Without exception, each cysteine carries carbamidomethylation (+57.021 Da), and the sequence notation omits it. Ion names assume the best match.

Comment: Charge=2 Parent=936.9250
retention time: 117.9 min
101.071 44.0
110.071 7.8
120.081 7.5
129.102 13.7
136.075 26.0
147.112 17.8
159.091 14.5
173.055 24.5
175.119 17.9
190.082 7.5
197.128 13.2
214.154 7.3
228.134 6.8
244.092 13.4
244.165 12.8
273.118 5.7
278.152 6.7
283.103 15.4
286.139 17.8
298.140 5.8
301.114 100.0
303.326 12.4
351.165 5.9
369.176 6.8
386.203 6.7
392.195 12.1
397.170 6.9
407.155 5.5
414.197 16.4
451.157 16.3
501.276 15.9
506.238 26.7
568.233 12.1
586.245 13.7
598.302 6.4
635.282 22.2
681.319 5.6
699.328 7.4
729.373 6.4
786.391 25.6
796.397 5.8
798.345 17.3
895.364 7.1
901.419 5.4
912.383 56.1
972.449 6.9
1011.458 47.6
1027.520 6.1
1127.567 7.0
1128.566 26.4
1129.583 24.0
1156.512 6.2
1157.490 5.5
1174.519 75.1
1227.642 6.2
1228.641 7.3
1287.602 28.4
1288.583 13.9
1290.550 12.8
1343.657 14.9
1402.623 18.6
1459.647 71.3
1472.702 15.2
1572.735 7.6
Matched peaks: 147.112 -> y1 +K | 278.152 -> y2 +M | 392.195 -> y3 +N | 506.238 -> y4 +N | 635.282 -> y5 +E | 798.345 -> y6 +Y | 912.383 -> y7 +N | 1011.458 -> y8 +V | 1174.519 -> y9 +Y | 1287.602 -> y10 +I | 1402.623 -> y11 +D | 1459.647 -> y12 +G | 1572.735 -> y13 +I | 173.055 -> b2 +GD | 301.114 -> b3 +Q | 414.197 -> b4 +I | 586.245 -> b6 +GD | 699.328 -> b7 +I | 129.102 -> y1-H2O | 895.364 -> y7-NH3 | 1156.512 -> y9-H2O | 1157.490 -> y9-NH3 | 283.103 -> b3-H2O | 397.170 -> b4-NH3 | 568.233 -> b6-H2O | 681.319 -> b7-H2O | 273.118 -> a3 | 386.203 -> a4 | 244.092 -> DQ internal | 286.139 -> IGD internal | 407.155 -> NYE internal | 101.071 -> Imm-Q | 136.075 -> Imm-Y
Leading candidate: GDQIGDIYVNYENNMK [firm]
Chemical formula: C80H121N21O29S
Bond coverage: 14 of 15
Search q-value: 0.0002
Neutral mass: 1871.835 Da
Residues whose order the peaks leave open: G1-D2

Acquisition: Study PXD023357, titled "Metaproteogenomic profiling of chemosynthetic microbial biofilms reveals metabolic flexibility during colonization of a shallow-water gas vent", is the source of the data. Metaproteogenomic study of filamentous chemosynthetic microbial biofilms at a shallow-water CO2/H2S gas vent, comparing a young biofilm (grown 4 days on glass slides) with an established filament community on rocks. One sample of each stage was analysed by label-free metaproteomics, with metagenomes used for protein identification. Recorded for this sample: organism: microbial mat metagenome (Epsilon- and Gammaproteobacteria); material: filamentous microbial biofilm; setting: shallow-water marine gas vent, about 3 m depth; extract: total protein, Laemmli buffer and urea, in-gel trypsin digest; method: label-free nanoLC-MS/MS, C18, Q Exactive HF, data-dependent acquisition. Enzyme used for proteolysis: trypsin.